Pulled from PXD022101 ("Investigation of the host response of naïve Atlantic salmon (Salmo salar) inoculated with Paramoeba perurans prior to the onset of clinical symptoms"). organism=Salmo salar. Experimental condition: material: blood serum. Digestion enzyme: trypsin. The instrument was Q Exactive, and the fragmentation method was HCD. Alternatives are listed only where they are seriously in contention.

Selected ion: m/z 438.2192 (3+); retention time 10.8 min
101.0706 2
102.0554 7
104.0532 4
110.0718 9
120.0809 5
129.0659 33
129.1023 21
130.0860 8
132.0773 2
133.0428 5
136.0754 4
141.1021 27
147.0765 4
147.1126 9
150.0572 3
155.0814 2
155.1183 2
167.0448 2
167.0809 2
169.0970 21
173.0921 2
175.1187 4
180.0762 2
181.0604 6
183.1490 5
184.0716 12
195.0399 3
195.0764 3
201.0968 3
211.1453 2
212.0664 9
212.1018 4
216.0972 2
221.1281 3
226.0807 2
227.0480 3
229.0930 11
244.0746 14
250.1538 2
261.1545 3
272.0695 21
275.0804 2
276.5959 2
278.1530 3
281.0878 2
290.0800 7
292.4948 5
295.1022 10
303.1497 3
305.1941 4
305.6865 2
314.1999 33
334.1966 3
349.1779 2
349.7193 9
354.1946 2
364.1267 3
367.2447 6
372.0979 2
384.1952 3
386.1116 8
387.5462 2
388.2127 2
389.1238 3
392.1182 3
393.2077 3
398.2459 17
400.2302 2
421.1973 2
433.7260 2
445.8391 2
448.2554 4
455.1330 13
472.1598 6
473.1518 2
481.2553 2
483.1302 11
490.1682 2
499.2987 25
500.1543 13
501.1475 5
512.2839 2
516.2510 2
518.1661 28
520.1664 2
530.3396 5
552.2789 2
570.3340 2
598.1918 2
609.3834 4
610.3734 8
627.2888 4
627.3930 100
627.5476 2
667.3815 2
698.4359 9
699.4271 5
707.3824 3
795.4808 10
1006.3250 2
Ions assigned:
  147.1126 y1
  261.1545 y3
  530.3396 y5
  627.3930 y6
  314.1999 y6(2+)
  698.4359 y7
  349.7193 y7(2+)
  795.4808 y8
  398.2459 y8(2+)
  512.2839 y10(2+)
  290.0800 b2
  518.1661 b4
  129.1023 y1-18
  130.0860 y1-17
  400.2302 y4-17
  305.6865 y6-17(2+)
  272.0695 b2-18
  386.1116 b3-18
  500.1543 b4-18
  598.1918 b5-17
  102.0554 a1
  490.1682 a4
  141.1021 PA-28 internal
  169.0970 PA internal
  183.1490 PL-28 internal
  201.0968 NN-28 internal
  211.1453 PL internal
  212.1018 NP internal
  229.0930 NN internal
  275.0804 C[Carbamidomethyl]N internal
  367.2447 PLR internal
  389.1238 C[Carbamidomethyl]NN internal
  133.0428 imm(C(cam))
Peptide: EC[Carbamidomethyl]NNPAPLRGGK
Confidence: very high, 99%
Matched intensity: 57%
Source protein: Complement component C6 (CO6, C0H9G0)
Position in protein: 592-603
Species: Salmo salar
Measured neutral mass: 1311.636 Da
Stretches of unproven order: E1-C2, L8-R9